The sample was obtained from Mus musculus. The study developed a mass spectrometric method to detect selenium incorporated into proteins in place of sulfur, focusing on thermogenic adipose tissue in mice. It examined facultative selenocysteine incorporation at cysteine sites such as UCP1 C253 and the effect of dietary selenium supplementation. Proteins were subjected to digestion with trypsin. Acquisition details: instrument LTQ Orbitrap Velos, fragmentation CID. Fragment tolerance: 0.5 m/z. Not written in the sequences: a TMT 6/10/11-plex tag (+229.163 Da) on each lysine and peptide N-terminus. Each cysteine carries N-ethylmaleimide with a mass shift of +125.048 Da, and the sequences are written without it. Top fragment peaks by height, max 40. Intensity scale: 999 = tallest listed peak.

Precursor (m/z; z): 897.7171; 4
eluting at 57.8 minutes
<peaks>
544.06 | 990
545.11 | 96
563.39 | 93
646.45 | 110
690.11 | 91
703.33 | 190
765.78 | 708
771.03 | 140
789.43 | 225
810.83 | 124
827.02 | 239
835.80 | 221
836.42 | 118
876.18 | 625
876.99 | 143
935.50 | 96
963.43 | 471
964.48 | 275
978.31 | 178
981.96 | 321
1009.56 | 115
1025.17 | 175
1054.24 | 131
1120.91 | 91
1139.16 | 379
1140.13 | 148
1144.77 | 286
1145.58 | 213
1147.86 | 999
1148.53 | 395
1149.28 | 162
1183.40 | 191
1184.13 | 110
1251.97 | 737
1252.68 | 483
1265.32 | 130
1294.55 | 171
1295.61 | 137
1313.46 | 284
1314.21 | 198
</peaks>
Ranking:
1. SLSEGPYPYAPELGKPANGDFGYRPAGYR (prob. 90%)
PTMs: only the fixed ones
Precursor error: +4.0 ppm
Explained intensity: 59%
Backbone bonds with an ion: 9 of 28
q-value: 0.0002
Protein match: Tensin-2 (Tns2, Q8CGB6)
Organism: Mus musculus
Observed mass: 3586.839 Da
Order not shown by the fragments: S1-E4, P6-Y7, P8-A10, P11-E12, G14-K15, P16-D20, F21-R24, P25-R29
Ion assignments: y9++ 544.06, y5 563.39, b4 646.45, y17+++ 690.11, b5 703.33, y19+++ 765.78, y14++ 771.03, y22+++ 876.18, a7 935.50, b7 963.43, b7 13C 964.48, y16++ 978.31, y19++ 1147.86, y20++ or y10-H2O 1183.40, b20++ 1251.97, b10 1294.55, b10 13C 1295.61, y22++ 1313.46